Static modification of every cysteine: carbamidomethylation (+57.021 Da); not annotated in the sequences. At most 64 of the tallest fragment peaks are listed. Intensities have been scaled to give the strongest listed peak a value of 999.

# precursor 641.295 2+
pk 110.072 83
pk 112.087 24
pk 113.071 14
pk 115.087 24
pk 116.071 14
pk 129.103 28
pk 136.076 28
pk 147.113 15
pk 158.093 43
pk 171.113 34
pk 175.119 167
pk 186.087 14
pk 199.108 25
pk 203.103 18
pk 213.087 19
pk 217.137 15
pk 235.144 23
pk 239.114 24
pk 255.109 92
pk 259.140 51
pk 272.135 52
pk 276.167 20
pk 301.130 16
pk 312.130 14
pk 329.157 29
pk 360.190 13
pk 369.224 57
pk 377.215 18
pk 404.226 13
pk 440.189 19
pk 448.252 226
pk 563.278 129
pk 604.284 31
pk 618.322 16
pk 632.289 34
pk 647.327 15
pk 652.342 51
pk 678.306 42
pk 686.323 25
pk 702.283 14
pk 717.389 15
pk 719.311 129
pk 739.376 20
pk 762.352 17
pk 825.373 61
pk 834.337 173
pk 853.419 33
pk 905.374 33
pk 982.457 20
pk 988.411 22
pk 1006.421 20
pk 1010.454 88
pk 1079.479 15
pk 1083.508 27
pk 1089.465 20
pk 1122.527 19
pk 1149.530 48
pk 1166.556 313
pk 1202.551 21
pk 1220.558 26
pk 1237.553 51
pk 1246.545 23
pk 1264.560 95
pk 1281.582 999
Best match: DRGQFDDATTR
Confidence: 0.99
Not ruled out: -
PTMs: none; Chemical formula: C51H80N18O21; Calculated monoisotopic mass: 1280.5745 Da; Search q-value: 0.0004; Observed mass: 1280.575 Da
Peak annotations:
m/z 175.119: y1
m/z 276.167: y2
m/z 377.215: y3
m/z 448.252: y4
m/z 563.278: y5
m/z 678.306: y6
m/z 825.373: y7
m/z 1010.454: y9
m/z 1166.556: y10
m/z 272.135: b2
m/z 329.157: b3
m/z 604.284: b5
m/z 719.311: b6
m/z 834.337: b7
m/z 905.374: b8
m/z 1006.421: b9
m/z 158.093: y1-NH3
m/z 259.140: y2-NH3
m/z 360.190: y3-NH3
m/z 1149.530: y10-NH3
m/z 255.109: b2-NH3
m/z 312.130: b3-NH3
m/z 440.189: b4-NH3
m/z 702.283: b6-NH3
m/z 988.411: b9-H2O
m/z 1089.465: b10-H2O
m/z 632.289: precursor-H2O++
m/z 1281.582: precursor
m/z 186.087: internal GQ
m/z 203.103: internal TT
m/z 112.087: imm(R-NH3)

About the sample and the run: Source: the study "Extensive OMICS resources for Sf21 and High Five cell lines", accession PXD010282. The study's record names Spodoptera frugiperda and Trichoplusia ni. Sample details: strain: Sf21; material: cells; extract: tryptic peptides, high pH reversed-phase prefractionated; method: MaxQuant Andromeda peak list, HCD FTMS. Protease for the digest: trypsin. These are deconvoluted peaks, so an ion of higher charge, the precursor included, can appear at its 1+ m/z.